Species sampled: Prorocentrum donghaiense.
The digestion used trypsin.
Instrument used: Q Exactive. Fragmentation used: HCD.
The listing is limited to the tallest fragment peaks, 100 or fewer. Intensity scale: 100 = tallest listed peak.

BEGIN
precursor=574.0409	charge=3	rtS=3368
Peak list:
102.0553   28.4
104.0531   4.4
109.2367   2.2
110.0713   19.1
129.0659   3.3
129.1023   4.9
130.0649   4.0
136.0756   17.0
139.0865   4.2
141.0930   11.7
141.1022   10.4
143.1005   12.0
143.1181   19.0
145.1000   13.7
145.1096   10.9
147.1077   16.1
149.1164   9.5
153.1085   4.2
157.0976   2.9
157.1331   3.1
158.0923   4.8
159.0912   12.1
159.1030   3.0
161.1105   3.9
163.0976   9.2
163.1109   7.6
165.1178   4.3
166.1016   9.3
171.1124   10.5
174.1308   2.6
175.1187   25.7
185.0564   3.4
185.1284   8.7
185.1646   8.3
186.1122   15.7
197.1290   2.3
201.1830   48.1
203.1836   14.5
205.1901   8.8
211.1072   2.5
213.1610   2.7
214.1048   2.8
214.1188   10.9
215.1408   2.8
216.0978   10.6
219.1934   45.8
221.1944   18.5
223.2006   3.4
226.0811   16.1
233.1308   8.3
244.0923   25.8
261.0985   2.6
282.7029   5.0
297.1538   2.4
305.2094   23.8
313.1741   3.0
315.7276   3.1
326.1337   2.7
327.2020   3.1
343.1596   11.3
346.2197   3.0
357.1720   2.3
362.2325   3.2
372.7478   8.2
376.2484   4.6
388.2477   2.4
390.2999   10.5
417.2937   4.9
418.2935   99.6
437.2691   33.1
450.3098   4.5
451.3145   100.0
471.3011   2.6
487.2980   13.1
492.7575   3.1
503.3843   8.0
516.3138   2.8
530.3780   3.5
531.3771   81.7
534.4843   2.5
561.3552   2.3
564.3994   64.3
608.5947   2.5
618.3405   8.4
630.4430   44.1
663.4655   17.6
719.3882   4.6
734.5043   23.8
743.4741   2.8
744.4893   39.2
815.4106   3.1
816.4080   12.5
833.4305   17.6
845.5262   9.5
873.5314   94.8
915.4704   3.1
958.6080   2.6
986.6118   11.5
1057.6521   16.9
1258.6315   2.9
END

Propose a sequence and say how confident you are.
#1 [iTRAQ8plex]-IIVNEIAVLK[iTRAQ8plex] | secure, 99%

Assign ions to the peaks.
mz,ion
102.0553,imm(E)
143.1181,int AV-CO
157.1331,int IA-CO
171.1124,int AV
185.1284,int IA
214.1188,int VN
216.0978,int NE-CO
226.0811,int NE-H2O
244.0923,int NE
282.7029,y2^2+
305.2094,tag ion
327.2020,int IVN
343.1596,int VNE
357.1720,int NEI
390.2999,a1
418.2935,b1
451.3145,y1
503.3843,a2
531.3771,b2
564.3994,y2
630.4430,b3
663.4655,y3
734.5043,y4
744.4893,b4
873.5314,b5
958.6080,y6-H2O
986.6118,b6
1057.6521,b7

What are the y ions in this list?
y1, y2, y3 and y4.

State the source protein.
Uncharacterized protein (PCOR1329_LOCUS24225, A0ABN9RW30, Prorocentrum cordatum), residues 100 to 109.